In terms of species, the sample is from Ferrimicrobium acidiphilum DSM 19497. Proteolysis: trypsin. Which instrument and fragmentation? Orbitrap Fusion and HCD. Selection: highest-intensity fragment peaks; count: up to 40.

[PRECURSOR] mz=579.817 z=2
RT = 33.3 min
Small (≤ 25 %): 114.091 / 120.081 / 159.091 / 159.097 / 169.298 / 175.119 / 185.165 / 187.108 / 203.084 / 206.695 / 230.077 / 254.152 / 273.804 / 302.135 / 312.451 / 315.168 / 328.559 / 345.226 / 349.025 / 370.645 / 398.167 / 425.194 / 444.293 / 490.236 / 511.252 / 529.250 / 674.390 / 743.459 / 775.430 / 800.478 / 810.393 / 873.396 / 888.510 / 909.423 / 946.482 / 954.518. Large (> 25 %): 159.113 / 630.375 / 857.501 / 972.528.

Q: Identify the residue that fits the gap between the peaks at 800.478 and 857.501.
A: The separation is 57.023, consistent with glycine (G) at residue mass 57.021.

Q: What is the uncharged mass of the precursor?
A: It is 1157.619 Da, since (m/z − 1.00728) × 2 gives that value.

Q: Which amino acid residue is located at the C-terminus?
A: Arginine [R].

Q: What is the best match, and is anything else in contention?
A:
  SVDGGLWVAVR: 99%

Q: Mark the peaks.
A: 159.09 = W immonium; 159.11 = a2; 175.12 = y1; 187.11 = b2; 230.08 = DGG internal; 302.14 = b3; 345.23 = y3; 398.17 = b5-H2O; 444.29 = y4; 511.25 = b6-H2O; 630.38 = y5; 743.46 = y6; 800.48 = y7; 857.50 = y8; 954.52 = y9-H2O; 972.53 = y9